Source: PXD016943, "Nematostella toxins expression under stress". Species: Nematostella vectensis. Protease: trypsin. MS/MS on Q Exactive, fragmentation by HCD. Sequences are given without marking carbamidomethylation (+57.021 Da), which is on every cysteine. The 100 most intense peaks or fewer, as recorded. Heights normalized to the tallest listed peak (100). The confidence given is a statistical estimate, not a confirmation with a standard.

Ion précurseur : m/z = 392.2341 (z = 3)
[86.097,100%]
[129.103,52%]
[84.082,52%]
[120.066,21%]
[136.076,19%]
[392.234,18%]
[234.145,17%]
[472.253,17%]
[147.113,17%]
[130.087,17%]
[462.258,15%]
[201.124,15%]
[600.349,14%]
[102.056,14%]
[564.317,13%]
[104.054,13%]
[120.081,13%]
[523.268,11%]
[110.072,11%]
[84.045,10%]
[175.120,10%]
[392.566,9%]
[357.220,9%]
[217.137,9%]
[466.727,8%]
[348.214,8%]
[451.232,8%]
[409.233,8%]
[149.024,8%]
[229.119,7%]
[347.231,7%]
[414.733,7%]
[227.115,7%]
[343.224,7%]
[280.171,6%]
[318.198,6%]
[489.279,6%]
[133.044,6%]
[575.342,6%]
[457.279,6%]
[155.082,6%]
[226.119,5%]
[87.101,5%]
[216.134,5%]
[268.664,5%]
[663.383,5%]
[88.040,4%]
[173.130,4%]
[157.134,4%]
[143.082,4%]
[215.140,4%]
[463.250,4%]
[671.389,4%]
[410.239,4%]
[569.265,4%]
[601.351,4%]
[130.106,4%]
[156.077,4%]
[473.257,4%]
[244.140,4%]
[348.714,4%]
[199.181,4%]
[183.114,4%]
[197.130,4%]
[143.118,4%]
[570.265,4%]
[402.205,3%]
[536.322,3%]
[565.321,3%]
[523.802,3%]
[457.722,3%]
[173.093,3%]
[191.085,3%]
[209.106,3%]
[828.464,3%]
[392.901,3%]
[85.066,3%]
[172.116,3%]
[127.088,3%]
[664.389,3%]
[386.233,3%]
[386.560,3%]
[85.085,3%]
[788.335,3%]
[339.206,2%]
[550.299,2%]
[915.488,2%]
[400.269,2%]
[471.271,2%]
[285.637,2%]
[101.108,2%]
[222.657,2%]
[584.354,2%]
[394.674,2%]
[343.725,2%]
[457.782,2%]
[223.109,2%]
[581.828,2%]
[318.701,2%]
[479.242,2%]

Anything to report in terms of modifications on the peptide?
No, none.

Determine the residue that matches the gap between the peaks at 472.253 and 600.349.
They sit 128.096 apart, and that matches lysine (K) (residue mass 128.095).

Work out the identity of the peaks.
L/I immonium 86.097
y1-H2O+ 129.103
K-NH3 immonium 84.082
precursor+++ 392.234
y2+ 234.145
b4+ 472.253
y1+ 147.113
y1-NH3+ 130.087
y4+ 462.258
b5+ 600.349
precursor+++ isotope 392.566
b6-H2O++ 348.214
y3+ 347.231
b7++ 414.733
b2-NH3+ 227.115
y5+ 575.342
L/I immonium isotope 87.101
y2-H2O+ 216.134
D immonium 88.040
b5+ isotope 601.351
y1-H2O+ isotope 130.106
b4+ isotope 473.257
b2+ 244.140
b6-H2O++ isotope 348.714
b7+ 828.464
precursor+++ 2nd isotope 392.901
precursor-H2O+++ 386.233
precursor-NH3+++ 386.560
K-NH3 immonium isotope 85.085
b8++ 471.271
K immonium 101.108

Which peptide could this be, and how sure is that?
SRLDKLDISK
Certainty: 99%
Other contenders: none

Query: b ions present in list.
b2, b4, b5, b7 and b8.

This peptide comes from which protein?
heme oxygenase (biliverdin-producing) (NEMVEDRAFT_v1g25425, A7SFB7), residues 172 to 181.

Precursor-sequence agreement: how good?
The deviation from the calculated m/z of 392.2312 is +7.4 ppm.

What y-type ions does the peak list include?
y1, y2, y3, y4 and y5.